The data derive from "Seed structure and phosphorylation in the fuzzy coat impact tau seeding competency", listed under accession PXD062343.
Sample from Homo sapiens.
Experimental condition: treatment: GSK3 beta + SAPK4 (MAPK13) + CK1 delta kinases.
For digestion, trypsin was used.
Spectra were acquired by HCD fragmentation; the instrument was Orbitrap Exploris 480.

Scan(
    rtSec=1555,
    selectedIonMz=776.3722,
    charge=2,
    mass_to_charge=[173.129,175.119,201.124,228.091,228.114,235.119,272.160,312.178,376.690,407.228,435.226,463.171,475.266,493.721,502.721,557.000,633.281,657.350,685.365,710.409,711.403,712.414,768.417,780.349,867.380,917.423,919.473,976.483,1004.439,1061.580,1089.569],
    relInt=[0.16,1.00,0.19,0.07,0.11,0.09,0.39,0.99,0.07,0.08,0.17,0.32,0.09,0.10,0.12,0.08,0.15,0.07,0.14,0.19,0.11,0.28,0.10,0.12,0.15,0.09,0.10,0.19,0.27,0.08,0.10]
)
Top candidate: SLAYIHSFGIC[Trioxidation]HR (strong, 90%)
Modified residues: trioxidation on C11; Formula: C68H102N20O20S; Monoisotopic mass: 1550.7300 Da; Error: -0.1 ppm; From protein: Glycogen synthase kinase-3 beta (GSK3B, P49841); Residues: 168-180; Measured neutral mass: 1550.730 Da; Residues whose order the peaks leave open: S1-L2
What each peak is: 175.12 -> y1, 312.18 -> y2, 463.17 -> y3, 633.28 -> y5, 780.35 -> y6, 867.38 -> y7, 1004.44 -> y8, 502.72 -> y8++, 201.12 -> b2, 272.16 -> b3, 435.23 -> b4, 685.37 -> b6, 919.47 -> b8, 976.48 -> b9, 1089.57 -> b10, 493.72 -> y8-H2O++, 173.13 -> a2, 407.23 -> a4, 1061.58 -> a10